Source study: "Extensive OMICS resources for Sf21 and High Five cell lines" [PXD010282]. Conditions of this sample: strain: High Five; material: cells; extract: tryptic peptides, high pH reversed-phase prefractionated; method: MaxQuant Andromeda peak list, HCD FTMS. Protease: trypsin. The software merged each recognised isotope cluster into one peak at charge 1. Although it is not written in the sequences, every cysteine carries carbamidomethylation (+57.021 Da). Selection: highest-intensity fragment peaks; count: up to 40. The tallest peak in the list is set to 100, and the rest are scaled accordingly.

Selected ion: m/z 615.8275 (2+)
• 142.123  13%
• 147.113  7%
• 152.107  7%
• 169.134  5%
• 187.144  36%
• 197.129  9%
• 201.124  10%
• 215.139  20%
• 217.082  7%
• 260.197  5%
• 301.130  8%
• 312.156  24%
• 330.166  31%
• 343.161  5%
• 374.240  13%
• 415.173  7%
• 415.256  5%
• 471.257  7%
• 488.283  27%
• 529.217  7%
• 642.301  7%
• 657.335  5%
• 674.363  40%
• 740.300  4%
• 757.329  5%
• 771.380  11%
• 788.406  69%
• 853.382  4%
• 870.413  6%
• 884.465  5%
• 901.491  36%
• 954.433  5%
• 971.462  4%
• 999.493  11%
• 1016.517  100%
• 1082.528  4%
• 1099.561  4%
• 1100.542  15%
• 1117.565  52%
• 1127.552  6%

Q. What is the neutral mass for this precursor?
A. (m/z − 1.00728) × 2 = 1229.640 Da.

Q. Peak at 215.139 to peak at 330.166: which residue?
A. The residue matching the gap of 115.027 is aspartate (D), residue mass 115.027.

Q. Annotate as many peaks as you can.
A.
y(1) +K: 147.11
y(2) +I: 260.20
y(3) +N: 374.24
y(4) +N: 488.28
y(5) +W: 674.36
y(6) +N: 788.41
y(7) +L: 901.49
y(8) +D: 1016.52
y(9) +T: 1117.57
b(2) +LT: 215.14
b(3) +D: 330.17
b(8): 971.46
y(4)-NH3: 471.26
y(5)-NH3: 657.34
y(6)-NH3: 771.38
y(7)-NH3: 884.47
y(8)-NH3: 999.49
y(9)-H2O: 1099.56
y(9)-NH3: 1100.54
b(2)-H2O: 197.13
b(3)-H2O: 312.16
b(8)-NH3: 954.43
a(2): 187.14
int TD: 217.08
int NW: 301.13
int DLN: 343.16
int NWN: 415.17
int NWNN: 529.22

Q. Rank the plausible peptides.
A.
1. LTDLNWNNIK (prob. 99%)

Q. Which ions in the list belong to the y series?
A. y1, y2, y3, y4, y5, y6, y7, y8 and y9.

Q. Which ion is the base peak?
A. The peak at m/z 1016.517 is y(8): the last 8 residues (DLNWNNIK), charge 1+.